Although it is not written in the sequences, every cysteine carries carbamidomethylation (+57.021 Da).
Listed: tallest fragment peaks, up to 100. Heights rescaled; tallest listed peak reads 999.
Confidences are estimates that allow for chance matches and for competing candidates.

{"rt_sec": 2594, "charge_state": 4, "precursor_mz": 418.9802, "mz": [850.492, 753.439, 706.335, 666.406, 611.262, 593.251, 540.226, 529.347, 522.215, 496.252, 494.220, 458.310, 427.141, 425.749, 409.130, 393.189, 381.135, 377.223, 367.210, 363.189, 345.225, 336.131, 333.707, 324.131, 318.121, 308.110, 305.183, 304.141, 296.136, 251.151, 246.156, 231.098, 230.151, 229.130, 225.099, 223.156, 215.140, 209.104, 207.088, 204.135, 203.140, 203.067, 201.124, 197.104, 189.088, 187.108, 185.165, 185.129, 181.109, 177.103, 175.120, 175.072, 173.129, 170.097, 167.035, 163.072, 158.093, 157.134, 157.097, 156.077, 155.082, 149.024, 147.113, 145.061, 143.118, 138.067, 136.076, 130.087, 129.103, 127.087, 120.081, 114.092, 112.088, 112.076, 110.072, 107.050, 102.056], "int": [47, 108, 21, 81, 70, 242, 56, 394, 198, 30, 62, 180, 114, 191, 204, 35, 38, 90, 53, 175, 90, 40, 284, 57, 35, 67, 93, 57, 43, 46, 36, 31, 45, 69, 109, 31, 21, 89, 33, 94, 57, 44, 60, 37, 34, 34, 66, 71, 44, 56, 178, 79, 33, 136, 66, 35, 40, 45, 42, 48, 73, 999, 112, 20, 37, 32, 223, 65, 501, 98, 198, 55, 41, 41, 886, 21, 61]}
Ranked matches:
#1 ECHLALVPSHAIVAR - almost certain
PTMs: only the fixed ones
Chemical formula: C73H121N23O20S
Matched intensity: 51%
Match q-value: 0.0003
Neutral mass: 1671.892 Da
Stretches of unproven order: E1-H3, L6-V7
Assigned peaks: 102.056 (a1), 110.072 (imm(H)), 112.088 (imm(R-NH3)), 157.134 (int. LA-CO), 158.093 (y1-NH3), 175.120 (y1), 181.109 (int. HA-CO), 185.129 (int. LA), 197.104 (int. SH-CO), 207.088 (int. SH-H2O), 209.104 (int. HA), 223.156 (int. HL-CO), 225.099 (int. SH), 229.130 (y2-NH3), 246.156 (y2), 251.151 (int. HL), 296.136 (int. SHA), 333.707 (y6^2), 345.225 (y3), 377.223 (y7^2), 393.189 (int. PSHA), 409.130 (b3-H2O), 425.749 (y8^2), 427.141 (b3), 458.310 (y4), 522.215 (b4-H2O), 529.347 (y5), 540.226 (b4), 593.251 (b5-H2O), 611.262 (b5), 666.406 (y6), 706.335 (b6-H2O), 753.439 (y7), 850.492 (y8)

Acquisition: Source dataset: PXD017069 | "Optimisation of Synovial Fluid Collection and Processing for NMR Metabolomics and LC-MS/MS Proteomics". Sample origin: Equus caballus. Proteins were proteolysed with trypsin. The experiment used Q Exactive as its mass spectrometer.